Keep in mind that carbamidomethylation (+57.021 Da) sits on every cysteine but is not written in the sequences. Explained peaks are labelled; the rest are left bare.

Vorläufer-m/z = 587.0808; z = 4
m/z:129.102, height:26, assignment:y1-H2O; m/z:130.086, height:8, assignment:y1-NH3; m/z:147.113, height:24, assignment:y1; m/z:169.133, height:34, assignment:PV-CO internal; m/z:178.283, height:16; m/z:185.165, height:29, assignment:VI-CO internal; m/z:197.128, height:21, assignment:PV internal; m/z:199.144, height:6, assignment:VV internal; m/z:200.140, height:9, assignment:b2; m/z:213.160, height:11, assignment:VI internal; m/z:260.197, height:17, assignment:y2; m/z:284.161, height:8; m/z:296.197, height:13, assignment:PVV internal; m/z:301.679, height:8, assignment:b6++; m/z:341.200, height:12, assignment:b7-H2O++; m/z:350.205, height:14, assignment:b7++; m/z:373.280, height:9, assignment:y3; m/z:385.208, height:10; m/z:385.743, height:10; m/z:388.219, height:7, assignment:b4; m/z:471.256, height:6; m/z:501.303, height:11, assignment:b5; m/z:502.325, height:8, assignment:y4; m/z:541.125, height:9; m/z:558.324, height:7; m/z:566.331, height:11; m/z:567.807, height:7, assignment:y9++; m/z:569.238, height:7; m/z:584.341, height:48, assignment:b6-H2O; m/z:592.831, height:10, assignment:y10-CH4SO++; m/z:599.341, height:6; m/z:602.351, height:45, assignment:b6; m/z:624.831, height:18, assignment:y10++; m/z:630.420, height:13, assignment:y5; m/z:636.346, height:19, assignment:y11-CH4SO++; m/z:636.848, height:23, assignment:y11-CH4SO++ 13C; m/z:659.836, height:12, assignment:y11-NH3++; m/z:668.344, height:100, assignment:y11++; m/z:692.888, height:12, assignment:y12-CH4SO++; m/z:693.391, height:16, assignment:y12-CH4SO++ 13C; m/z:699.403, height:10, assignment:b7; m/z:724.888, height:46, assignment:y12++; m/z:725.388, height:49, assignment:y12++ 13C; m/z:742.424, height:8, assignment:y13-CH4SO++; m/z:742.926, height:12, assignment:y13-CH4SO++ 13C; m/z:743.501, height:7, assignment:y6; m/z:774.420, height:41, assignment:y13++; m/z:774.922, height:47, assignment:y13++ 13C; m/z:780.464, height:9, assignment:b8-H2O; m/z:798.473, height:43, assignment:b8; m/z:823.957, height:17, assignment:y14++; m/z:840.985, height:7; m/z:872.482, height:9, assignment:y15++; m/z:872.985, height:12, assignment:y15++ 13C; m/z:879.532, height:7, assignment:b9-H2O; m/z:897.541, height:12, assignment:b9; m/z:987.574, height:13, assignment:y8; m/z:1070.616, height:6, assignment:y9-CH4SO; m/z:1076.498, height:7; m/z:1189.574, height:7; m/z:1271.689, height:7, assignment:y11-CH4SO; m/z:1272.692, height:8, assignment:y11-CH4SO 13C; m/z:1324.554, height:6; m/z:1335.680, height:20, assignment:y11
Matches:
* AKSTLTPVVISNM(+15.99)DEIKELIK 0.99
Calculated monoisotopic mass: 2344.2923 Da | Precursor mass error: +0.7 ppm | Species: Escherichia coli | Observed mass: 2344.294 Da

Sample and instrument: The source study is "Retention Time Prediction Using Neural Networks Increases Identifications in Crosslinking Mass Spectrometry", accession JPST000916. Origin (species): Escherichia coli. The study develops a neural network (xiRT) to predict chromatographic retention times of crosslinked peptides and uses them to rescore crosslink identifications. Data come from a DSS-crosslinked E. coli lysate separated by SEC, SCX, hSAX and reversed-phase chromatography, and from a crosslinked Fanconi anaemia monoubiquitin ligase complex separated by SCX and reversed phase. E. coli K-12 lysate SEC-fractionated, crosslinked with DSS, pooled, reduced/alkylated, LysC/trypsin digested, SCX and hSAX fractionated; nano-RP C18 50 cm LC, Q Exactive HF (or Fusion Lumos), top10 stepped-HCD, precursors z=3-6. Conditions of this sample: material: Fanconi anaemia monoubiquitin ligase complex; extract: SCX fractionation; fraction: SCX 25 to 28. Peptides were generated by digestion with trypsin.